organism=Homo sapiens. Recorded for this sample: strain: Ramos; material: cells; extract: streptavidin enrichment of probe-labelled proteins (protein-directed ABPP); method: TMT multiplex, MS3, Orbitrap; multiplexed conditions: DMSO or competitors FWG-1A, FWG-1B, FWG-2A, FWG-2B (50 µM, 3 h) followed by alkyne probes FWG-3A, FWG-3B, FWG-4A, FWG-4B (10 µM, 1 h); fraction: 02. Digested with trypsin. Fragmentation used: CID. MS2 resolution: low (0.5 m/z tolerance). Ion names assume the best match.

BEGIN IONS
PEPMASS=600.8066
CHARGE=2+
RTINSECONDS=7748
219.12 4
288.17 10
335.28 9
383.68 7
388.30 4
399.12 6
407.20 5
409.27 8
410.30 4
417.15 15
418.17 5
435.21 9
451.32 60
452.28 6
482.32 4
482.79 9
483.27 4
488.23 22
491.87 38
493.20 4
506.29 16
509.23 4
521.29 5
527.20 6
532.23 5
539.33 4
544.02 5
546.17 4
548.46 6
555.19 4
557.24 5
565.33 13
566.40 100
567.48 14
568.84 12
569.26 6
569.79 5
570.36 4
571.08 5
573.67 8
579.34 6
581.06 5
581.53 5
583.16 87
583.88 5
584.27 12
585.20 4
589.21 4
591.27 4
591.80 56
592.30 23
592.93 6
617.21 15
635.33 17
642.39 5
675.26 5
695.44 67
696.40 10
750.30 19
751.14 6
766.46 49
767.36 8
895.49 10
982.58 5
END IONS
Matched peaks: 219.12: b2; 288.17: b3-H2O; 407.20: a4; 417.15: b4-H2O; 418.17: b4-H2O isotope; 435.21: b4; 451.32: y1; 452.28: y1 isotope; 482.79: y6-H2O++; 488.23: b5-H2O; 491.87: y6++; 506.29: b5; 548.46: y2-H2O; 566.40: y2; 567.48: y2 isotope; 591.80: precursor-H2O++; 617.21: b6-H2O; 635.33: b6; 695.44: y3; 696.40: y3 isotope; 750.30: b7; 751.14: b7 isotope; 766.46: y4; 767.36: y4 isotope; 895.49: y5; 982.58: y6
Best candidate: FASEAEDK(+304.21) 0.99
Chemical formula: C46[13C]7H82N10[15N]2O19; Error: -0.7 ppm; Matched intensity: 65%; Bonds covered: 6 of 7; Protein: Leucine--tRNA ligase, cytoplasmic (LARS1, Q9P2J5); Position in protein: 1040-1047; Observed mass: 1199.599 Da